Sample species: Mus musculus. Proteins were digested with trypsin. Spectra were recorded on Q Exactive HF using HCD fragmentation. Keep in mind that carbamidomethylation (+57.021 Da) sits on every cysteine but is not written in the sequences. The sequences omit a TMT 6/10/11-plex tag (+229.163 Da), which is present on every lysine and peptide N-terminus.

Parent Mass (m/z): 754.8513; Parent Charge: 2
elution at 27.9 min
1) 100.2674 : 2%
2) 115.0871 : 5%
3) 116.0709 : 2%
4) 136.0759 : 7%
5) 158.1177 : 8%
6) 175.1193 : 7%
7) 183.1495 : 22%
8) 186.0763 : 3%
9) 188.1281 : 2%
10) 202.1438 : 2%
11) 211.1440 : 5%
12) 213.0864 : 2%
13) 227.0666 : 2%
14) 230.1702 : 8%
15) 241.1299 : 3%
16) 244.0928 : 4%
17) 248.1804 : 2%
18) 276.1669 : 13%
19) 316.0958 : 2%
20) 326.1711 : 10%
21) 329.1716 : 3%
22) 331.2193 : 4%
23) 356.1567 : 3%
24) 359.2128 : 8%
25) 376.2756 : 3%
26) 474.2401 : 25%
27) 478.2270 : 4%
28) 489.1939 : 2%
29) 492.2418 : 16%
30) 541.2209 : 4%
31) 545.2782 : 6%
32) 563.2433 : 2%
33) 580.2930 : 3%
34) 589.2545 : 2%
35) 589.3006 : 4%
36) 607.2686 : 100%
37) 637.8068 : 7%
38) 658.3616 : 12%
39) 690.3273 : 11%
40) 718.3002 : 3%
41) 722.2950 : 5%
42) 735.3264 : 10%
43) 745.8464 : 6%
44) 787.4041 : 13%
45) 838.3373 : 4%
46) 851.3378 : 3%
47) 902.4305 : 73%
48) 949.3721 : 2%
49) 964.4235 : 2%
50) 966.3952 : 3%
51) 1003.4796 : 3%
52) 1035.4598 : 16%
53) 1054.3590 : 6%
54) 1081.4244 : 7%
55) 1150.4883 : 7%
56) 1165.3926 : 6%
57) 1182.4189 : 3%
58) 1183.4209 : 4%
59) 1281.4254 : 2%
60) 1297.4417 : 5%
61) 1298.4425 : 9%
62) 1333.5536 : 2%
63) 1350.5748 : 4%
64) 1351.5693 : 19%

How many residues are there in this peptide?
The peptide is 11 residues long.

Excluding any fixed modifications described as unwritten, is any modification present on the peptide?
No modifications to list.

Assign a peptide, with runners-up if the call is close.
EDALEDTRDSE
How sure: confident

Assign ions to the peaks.
y5 = 607.27 | y6 = 722.30 | y7 = 851.34 | y8 = 964.42 | y9 = 1035.46 | y10 = 1150.49 | b1 = 359.21 | b2 = 474.24 | b3 = 545.28 | b4 = 658.36 | b5 = 787.40 | b6 = 902.43 | b7 = 1003.48 | b8^2 = 580.29 | b9^2 = 637.81 | y4-NH3 = 489.19 | y5-H2O = 589.25 | a1 = 331.22 | p-H2O^2 = 745.85 | whole tag = 230.17

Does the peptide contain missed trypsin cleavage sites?
Number missed: 1, directly after R8.